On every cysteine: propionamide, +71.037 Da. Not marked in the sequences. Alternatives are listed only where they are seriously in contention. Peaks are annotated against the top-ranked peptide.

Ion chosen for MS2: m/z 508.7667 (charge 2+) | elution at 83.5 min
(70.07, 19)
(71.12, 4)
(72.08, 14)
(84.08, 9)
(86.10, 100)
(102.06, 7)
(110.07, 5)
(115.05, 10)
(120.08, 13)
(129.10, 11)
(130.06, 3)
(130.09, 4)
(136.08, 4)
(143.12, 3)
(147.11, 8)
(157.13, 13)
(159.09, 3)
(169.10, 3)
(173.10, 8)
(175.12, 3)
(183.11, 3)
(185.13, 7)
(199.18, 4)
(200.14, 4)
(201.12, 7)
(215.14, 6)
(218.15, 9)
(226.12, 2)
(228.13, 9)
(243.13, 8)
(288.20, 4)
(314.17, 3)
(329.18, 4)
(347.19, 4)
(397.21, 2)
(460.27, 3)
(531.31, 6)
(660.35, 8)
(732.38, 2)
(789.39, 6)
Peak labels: 147.11 = y1 +K, 218.15 = y2 +A, 347.19 = y3 +E, 460.27 = y4 +L, 531.31 = y5 +A, 660.35 = y6 +E, 789.39 = y7 +E, 115.05 = b1 +(carb)-A, 228.13 = b2 +L, 129.10 = y1-H2O, 130.09 = y1-NH3, 201.12 = y2-NH3, 200.14 = a2, 329.18 = a3, 157.13 = AL-CO internal, 185.13 = AL internal, 215.14 = LE-CO internal, 243.13 = LE internal, 314.17 = EAL internal, 84.08 = K-NH3 immonium, 86.10 = L/I immonium, 102.06 = E immonium
Candidates, best first:
1. (carb)-ALEEALEAK: 90%
Modifications: carbamylation on the N-terminus
Matched intensity: 72%
Bonds covered: 8 of 8
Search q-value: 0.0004
Residues the ladder does not order: none

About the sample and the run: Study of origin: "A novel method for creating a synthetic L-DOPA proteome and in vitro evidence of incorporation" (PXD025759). The sample is from Homo sapiens. Conditions of this sample: strain: SH-SY5Y; material: cell lysate tryptic digest (pooled, untreated cells); treatment: tyrosinase conversion; dose: tyrosinase:peptide 1:1. The protein sample was treated with trypsin for digestion. Which instrument? Q Exactive.